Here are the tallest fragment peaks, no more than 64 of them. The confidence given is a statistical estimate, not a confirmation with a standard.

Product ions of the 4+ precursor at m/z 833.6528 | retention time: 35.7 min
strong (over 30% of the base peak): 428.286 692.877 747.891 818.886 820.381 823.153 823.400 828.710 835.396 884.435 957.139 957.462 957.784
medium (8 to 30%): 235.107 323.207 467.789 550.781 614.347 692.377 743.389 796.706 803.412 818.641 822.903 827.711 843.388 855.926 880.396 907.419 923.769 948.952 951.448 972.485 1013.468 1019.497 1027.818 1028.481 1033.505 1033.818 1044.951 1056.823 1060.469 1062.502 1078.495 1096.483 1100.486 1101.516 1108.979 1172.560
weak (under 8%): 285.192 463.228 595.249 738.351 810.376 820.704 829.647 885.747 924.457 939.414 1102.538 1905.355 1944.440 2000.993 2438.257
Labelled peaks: [(323.207, "int PPK"), (428.286, "y4"), (463.228, "b4"), (614.347, "y6"), (743.389, "y7"), (747.891, "y14²⁺"), (803.412, "y15-H2O²⁺"), (855.926, "y16²⁺"), (884.435, "y17²⁺"), (885.747, "y24³⁺"), (948.952, "y18²⁺"), (957.139, "y26³⁺"), (972.485, "y9"), (1013.468, "y19²⁺"), (1062.502, "b29³⁺"), (1101.516, "y10"), (1172.560, "y11")]
Candidates, best first:
1. [Carbamyl]-FSGKTLEENKEEEGSEPPKAETQEGEPIAK (very likely)
Mods: carbamylation on the N-terminus
Formula: C141H223N37O56
Calculated mass: 3330.5739 Da
Mass error: +2.4 ppm
Explained intensity: 27%
Bond coverage: 14 of 29
Measured neutral mass: 3330.582 Da
Stretches of unproven order: F1-K4, T5-L6, E7-E11, S15-E16, P17-K19, T22-Q23, G25-E26, P27-A29

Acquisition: Sample species: Homo sapiens. Experimental condition: strain: LoVo. Proteins were digested with trypsin. The fragments were produced by HCD.